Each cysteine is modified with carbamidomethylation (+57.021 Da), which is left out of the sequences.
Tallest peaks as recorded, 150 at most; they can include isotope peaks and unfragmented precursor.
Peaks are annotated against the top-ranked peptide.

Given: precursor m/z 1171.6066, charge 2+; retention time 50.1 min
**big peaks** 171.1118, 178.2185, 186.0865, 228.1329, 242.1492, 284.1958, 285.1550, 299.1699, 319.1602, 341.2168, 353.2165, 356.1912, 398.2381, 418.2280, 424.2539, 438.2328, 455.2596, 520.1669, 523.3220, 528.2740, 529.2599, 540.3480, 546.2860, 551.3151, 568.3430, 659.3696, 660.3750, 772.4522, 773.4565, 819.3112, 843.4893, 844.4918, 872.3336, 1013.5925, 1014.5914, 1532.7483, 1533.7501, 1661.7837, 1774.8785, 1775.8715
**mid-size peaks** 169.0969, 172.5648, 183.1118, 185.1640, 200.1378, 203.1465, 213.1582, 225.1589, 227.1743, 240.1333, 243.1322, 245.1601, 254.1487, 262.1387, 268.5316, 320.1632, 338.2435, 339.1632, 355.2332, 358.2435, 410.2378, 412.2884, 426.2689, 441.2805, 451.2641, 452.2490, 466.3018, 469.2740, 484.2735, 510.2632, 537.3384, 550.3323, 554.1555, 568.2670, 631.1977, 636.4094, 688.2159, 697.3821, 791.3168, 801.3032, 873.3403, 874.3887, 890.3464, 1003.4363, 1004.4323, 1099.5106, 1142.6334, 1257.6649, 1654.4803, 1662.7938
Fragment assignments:
262.1387  y2+ +DK
319.1602  y3+ +G
418.2280  y4+ +V
546.2860  y5+ +Q
659.3696  y6+ +L
772.4522  y7+ +L
843.4893  y8+ +A
1013.5925  y10+ +GI
1142.6334  y11+ +E
1257.6649  y12+ +D
1532.7483  y14+ +GW[+31.9898]
1661.7837  y15+ +E
1774.8785  y16+ +I
171.1118  b2+ +LG
284.1958  b3+ +I
341.2168  b4+ +G
469.2740  b5+ +Q
568.3430  b6+ +V
528.2740  y5-H2O+
529.2599  y5-NH3+
451.2641  b5-H2O+
452.2490  b5-NH3+
550.3323  b6-H2O+
551.3151  b6-NH3+
441.2805  a5+
540.3480  a6+
185.1640  internal VI-CO
186.0865  internal GQ
200.1378  internal QV-CO
213.1582  internal VI
227.1743  internal LL
228.1329  internal QV
242.1492  internal LQ
243.1322  internal IE
285.1550  internal GQV
299.1699  internal IGQ
355.2332  internal LLQ
356.1912  internal GIGQ
398.2381  internal IGQV
426.2689  internal ALLQ
520.1669  internal EGW[+31.9898]D
320.1632  y3+ isotope
660.3750  y6+ isotope
773.4565  y7+ isotope
844.4918  y8+ isotope
1014.5914  y10+ isotope
1533.7501  y14+ isotope
1662.7938  y15+ isotope
1775.8715  y16+ isotope
Proposed peptide: LGIGQVIEGW[+31.9898]DEGIALLQVGDK [fairly high, 90%]
Molecular formula: C104H168N26O35
Precursor mass error: -7.6 ppm
Cleavages seen: 17 of 21
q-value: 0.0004
Protein match: Peptidyl-prolyl cis-trans isomerase (Fjoh_2191, A5FHU6)
Taxon: Flavobacterium johnsoniae
Residues the ladder does not order: L1-G2, G9-W10, G13-I14, D21-K22

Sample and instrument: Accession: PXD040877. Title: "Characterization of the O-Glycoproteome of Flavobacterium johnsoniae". This one is from Flavobacterium johnsoniae UW101. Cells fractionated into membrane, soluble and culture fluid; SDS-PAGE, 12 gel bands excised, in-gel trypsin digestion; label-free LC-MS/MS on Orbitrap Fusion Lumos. The sample: strain: UW101; material: soluble fraction; extract: SDS-PAGE gel bands, trypsin digest. Proteolysis: trypsin. Instrument: Orbitrap Fusion Lumos.